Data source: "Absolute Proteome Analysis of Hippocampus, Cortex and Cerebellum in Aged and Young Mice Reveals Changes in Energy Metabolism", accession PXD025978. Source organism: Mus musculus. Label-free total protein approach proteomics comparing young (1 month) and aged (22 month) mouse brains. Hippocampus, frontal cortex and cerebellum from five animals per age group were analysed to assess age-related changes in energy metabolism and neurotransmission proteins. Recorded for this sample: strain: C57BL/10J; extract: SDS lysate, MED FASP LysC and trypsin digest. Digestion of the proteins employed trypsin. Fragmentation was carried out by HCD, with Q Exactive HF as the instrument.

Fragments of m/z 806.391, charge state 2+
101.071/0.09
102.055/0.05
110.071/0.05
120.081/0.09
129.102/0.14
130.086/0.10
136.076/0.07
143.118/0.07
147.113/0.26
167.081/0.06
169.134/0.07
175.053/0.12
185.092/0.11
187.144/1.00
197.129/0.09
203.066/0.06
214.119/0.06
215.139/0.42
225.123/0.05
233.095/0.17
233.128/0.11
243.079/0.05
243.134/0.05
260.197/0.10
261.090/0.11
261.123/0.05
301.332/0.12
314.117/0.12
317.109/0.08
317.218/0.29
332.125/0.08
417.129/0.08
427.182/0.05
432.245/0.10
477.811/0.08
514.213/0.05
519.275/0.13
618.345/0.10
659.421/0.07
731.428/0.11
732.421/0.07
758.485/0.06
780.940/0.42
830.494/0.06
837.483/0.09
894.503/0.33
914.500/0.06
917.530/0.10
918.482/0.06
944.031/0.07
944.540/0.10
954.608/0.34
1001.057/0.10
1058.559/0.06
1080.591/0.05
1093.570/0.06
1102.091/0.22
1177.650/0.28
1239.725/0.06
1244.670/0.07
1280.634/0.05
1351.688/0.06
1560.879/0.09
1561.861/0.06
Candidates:
1. EMACPYSVLVSGDIK | 0.98
Chemical formula: C70H114N16O23S2
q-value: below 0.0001
Organism: Mus musculus
Observed mass: 1610.767 Da
Assignments:
y11+ 1177.650
y1+ 147.113
a2+ 233.095
y1-H2O+ 129.102
y5+ 519.275
b3-H2O+ 314.117
b2+ 261.090
y7+ 731.428
y1-NH3+ 130.086
y4+ 432.245
y9+ 917.530
y2+ 260.197
y6+ 618.345
b4-H2O+ 417.129
b3+ 332.125
imm(Y) 136.076
y8+ 830.494
y13+ 1351.688
y10+ 1080.591
b2-H2O+ 243.079
a1+ 102.055